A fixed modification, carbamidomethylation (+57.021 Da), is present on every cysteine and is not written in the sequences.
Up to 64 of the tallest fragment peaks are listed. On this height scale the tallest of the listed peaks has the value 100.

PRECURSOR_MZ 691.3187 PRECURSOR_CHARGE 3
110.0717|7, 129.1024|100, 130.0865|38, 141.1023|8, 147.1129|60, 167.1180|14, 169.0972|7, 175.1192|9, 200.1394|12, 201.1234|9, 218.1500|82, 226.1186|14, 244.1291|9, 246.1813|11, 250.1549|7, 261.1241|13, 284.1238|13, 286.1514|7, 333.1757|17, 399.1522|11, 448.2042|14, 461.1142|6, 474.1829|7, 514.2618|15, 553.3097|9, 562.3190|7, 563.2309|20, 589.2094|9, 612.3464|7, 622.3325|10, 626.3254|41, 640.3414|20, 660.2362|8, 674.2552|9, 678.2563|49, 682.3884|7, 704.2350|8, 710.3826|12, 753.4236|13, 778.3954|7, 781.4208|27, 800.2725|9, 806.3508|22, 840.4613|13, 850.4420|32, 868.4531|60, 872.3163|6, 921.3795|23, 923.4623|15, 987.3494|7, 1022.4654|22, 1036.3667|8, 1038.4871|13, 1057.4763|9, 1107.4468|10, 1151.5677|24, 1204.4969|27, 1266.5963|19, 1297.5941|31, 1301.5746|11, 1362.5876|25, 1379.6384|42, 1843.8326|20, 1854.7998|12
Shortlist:
1) LDERPVASPADDKN[+0.9840]DDDAK | 99%
Mods: deamidation on N14; Formula: C84H134N24O37; Calculated monoisotopic mass: 2070.9342 Da; Error: +0.0 ppm; Intensity explained: 66%; Backbone bonds with an ion: 14 of 18; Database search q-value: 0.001; Neutral mass: 2070.934 Da; Order taken from the database: L1-D2, E3-R4, P5-V6, A10-D11
Fragment annotation: 129.1024 = y1-H2O | 130.0865 = y1-NH3 | 141.1023 = PA-CO internal | 147.1129 = y1 | 169.0972 = PA internal | 200.1394 = y2-H2O | 201.1234 = a2 | 218.1500 = y2 | 244.1291 = DK internal | 284.1238 = PAD internal | 286.1514 = ER internal | 333.1757 = y3 | 399.1522 = PADD internal | 448.2042 = y4 | 461.1142 = N[+0.9840]DDD internal | 474.1829 = DDKN[+0.9840] internal | 514.2618 = b4 | 563.2309 = y5 | 678.2563 = y6 | 682.3884 = a6 | 710.3826 = b6 | 753.4236 = a7 | 781.4208 = b7 | 806.3508 = y7 | 840.4613 = a8 | 850.4420 = b8-H2O | 868.4531 = b8 | 921.3795 = y8 | 1107.4468 = y10 | 1151.5677 = b11 | 1204.4969 = y11 | 1266.5963 = b12 | 1843.8326 = y17 | 1854.7998 = b17

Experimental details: The study's record names Spodoptera frugiperda and Trichoplusia ni. The sample: strain: Sf21; material: cells; extract: tryptic peptides, high pH reversed-phase prefractionated; method: MaxQuant Andromeda peak list, HCD FTMS. Digest: trypsin. These are deconvoluted peaks, so an ion of higher charge, the precursor included, can appear at its 1+ m/z.